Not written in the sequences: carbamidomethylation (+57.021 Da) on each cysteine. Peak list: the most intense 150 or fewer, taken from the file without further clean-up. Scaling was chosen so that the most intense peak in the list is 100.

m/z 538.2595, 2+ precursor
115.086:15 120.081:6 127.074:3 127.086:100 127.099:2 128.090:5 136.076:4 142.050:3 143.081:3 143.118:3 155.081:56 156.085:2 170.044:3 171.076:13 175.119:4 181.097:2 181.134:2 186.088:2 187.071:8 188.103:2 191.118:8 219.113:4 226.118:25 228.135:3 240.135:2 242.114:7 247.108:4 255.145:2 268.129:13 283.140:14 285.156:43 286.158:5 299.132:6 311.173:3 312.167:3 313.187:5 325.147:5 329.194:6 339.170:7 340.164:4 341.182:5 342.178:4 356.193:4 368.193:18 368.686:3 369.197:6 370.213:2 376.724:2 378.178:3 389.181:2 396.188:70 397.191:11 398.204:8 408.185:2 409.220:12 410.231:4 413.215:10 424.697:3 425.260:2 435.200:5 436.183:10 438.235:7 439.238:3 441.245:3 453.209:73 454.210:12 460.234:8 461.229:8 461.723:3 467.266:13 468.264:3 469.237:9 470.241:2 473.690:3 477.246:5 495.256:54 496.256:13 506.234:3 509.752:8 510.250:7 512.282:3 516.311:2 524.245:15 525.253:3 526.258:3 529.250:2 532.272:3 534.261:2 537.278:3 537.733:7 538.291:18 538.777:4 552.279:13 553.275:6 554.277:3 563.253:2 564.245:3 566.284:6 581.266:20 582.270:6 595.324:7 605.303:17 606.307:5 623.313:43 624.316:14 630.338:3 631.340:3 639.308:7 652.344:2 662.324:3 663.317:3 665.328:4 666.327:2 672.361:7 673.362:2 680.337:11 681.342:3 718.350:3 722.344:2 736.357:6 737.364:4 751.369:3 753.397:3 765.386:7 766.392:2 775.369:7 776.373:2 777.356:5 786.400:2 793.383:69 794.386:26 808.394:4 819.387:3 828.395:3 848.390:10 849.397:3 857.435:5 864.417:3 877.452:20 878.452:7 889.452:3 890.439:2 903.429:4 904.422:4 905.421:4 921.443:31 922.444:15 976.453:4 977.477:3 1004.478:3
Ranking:
#1 AAAQAVEEMR 0.60
#2 other 0.40
Fragment assignments:
a2 115.086
b2 143.081
y1 175.119
b4-NH3 325.147
b4 342.178
b5-NH3 396.188
b5-NH3 isotope 397.191
b5 413.215
y3 435.200
b6-NH3 495.256
b6-NH3 isotope 496.256
b6 512.282
y4 564.245
b7-H2O 623.313
b7-H2O isotope 624.316
y5 663.317
y9 1004.478

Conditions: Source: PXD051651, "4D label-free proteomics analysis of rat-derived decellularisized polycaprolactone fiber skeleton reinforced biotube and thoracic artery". Sample source (organism): Rattus norvegicus. Proteolytic enzyme: trypsin. The spectra come from Orbitrap Fusion, and fragmentation was by HCD.